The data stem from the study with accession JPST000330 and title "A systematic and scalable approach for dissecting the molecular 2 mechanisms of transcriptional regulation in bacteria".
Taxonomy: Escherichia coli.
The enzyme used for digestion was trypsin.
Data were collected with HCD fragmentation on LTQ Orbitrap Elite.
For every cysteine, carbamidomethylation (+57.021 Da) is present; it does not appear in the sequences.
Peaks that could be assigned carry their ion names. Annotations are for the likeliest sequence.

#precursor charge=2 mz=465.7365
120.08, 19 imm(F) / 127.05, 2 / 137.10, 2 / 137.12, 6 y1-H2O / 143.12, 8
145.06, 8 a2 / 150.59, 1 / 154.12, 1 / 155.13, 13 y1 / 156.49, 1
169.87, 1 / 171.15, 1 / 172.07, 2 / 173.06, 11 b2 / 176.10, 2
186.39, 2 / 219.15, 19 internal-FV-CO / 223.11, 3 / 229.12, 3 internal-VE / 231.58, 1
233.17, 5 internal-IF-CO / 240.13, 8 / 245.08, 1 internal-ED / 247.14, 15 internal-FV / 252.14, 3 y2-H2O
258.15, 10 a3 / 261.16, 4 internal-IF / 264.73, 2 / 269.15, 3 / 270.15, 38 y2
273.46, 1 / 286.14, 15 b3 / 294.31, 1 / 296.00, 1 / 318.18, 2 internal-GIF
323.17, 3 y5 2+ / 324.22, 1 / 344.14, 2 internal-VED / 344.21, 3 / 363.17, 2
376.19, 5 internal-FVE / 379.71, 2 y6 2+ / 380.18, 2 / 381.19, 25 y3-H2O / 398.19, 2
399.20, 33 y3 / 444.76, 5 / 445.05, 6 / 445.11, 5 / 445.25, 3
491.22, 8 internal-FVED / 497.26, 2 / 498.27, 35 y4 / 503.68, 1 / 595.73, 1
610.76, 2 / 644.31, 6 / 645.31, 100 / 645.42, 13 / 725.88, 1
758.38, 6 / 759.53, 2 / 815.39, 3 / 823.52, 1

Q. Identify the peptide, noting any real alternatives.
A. DGIFVEDK[Label:13C(6)15N(2)], 99%

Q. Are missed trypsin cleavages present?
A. No.